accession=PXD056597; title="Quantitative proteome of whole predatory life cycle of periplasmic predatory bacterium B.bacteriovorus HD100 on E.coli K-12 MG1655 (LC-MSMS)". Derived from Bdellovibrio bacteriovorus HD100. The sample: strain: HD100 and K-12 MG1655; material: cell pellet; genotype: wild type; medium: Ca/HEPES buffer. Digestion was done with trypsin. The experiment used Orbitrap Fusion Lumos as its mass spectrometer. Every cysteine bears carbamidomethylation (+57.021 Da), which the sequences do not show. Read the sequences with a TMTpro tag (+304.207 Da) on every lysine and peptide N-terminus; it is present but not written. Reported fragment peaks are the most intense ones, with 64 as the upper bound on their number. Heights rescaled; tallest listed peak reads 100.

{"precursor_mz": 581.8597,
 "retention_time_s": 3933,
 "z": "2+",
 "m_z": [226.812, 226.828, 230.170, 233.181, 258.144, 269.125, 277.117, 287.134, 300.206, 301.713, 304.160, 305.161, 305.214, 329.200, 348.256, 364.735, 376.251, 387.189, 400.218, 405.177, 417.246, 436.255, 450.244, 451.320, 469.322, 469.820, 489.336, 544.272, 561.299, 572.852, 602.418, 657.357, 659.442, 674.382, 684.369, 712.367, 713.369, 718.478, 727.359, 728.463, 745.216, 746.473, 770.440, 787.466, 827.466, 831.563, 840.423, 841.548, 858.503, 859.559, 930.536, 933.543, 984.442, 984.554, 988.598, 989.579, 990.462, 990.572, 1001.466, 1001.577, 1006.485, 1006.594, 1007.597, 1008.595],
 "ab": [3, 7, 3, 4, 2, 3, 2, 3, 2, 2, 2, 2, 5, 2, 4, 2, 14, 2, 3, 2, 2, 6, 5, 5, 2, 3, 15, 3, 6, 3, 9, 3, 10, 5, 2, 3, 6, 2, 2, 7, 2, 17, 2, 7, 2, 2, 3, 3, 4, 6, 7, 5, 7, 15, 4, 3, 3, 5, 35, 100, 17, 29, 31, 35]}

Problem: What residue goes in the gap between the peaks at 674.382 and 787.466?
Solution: The two peaks differ by 113.084; this matches leucine or isoleucine (L/I), residue mass 113.084.

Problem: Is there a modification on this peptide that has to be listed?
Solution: Modifications to report: none.

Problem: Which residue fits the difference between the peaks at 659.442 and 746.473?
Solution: Gap of 87.031 observed, consistent with residue mass 87.032 for serine (S).

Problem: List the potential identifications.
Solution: AILGSLER
P(correct): 0.99

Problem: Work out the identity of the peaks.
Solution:
304.160	y2
417.246	y3
561.299	y5
674.382	y6
787.466	y7
376.251	b1
489.336	b2
602.418	b3
659.442	b4
746.473	b5
859.559	b6
988.598	b7
287.134	y2-NH3
400.218	y3-NH3
544.272	y5-NH3
657.357	y6-NH3
770.440	y7-NH3
728.463	b5-H2O
841.548	b6-H2O
348.256	a1
718.478	a5
831.563	a6
572.852	p-H2O(2+)
258.144	internal LGS
387.189	internal GSLE
305.214	cleaved tag

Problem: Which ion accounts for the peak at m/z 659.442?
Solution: m/z 659.442: b4, the first 4 residues (AILG), charge 1+.

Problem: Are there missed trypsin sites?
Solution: Missed cleavages: none.

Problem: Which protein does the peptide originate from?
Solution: Threonine--tRNA ligase (thrS, Q6MML0), residues 521 to 528.

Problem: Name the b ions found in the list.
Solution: b1, b2, b3, b4, b5, b6 and b7.